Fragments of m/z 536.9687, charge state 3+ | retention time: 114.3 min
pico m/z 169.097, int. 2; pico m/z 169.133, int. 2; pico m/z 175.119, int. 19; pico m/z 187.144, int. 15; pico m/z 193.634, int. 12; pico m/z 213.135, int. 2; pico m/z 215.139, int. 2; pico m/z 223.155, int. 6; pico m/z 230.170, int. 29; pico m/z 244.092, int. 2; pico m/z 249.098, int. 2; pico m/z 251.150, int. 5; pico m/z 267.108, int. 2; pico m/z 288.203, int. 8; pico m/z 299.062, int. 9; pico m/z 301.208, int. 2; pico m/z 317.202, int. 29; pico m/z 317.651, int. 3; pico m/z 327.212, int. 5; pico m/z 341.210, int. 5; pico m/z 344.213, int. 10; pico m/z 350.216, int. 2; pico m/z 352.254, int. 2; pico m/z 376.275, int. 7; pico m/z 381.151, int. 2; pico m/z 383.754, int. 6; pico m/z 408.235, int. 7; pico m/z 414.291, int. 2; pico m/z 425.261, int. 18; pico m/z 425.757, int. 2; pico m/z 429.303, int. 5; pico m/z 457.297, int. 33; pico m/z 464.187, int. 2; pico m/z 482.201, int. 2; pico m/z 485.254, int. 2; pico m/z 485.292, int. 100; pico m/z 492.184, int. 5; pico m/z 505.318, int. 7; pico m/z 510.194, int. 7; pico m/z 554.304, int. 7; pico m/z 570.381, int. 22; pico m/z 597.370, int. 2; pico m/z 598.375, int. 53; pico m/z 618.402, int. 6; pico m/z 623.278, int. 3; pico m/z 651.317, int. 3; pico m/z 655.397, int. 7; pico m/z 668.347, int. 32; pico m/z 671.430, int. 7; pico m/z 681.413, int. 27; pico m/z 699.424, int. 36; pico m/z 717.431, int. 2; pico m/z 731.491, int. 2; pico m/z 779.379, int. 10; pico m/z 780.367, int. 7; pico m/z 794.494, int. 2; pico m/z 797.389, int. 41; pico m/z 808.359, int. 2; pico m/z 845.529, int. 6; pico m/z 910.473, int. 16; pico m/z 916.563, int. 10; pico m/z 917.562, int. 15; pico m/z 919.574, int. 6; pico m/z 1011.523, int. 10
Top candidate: [TMT6plex]-SPALTIENEHIR
Conf.: 99%
Mods: a TMT 6/10/11-plex tag on the N-terminus; Formula: C67[13C]4H118N19[15N]O22; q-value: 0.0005; From protein: Lysosomal alpha-mannosidase (MAN2B1, O00754); Residues: 602-613; Species: Homo sapiens; Specificity: one end was not made by the enzyme; Stretches of unproven order: P2-A3
Fragment matches:
169.10,internal-PA
175.12,y1
187.14,internal-LT-CO
213.14,y3²⁺
215.14,internal-LT
223.16,internal-HI-CO
230.17,whole tag
244.09,internal-EN
249.10,internal-EH-H2O
251.15,internal-HI
267.11,internal-EH
288.20,y2
317.20,b1
381.15,internal-NEH
408.24,y3-NH3
425.26,y3
457.30,a3
485.29,b3
510.19,internal-ENEH
554.30,y4
570.38,a4
598.38,b4
651.32,y5-NH3
668.35,y5
671.43,a5
681.41,b5-H2O
699.42,b5
779.38,y6-H2O
780.37,y6-NH3
794.49,b6-H2O
797.39,y6
910.47,y7
1011.52,y8

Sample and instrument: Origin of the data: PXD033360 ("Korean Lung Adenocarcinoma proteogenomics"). Species: Homo sapiens. The sample: material: lung tissue; clinical group: never-smoker lung adenocarcinoma without EGFR or ALK alteration; extract: tryptic peptides, high-pH reversed-phase fraction, global proteome; fraction: 8. The protein sample was treated with trypsin for digestion. Instrument: Q Exactive (fragmentation by HCD).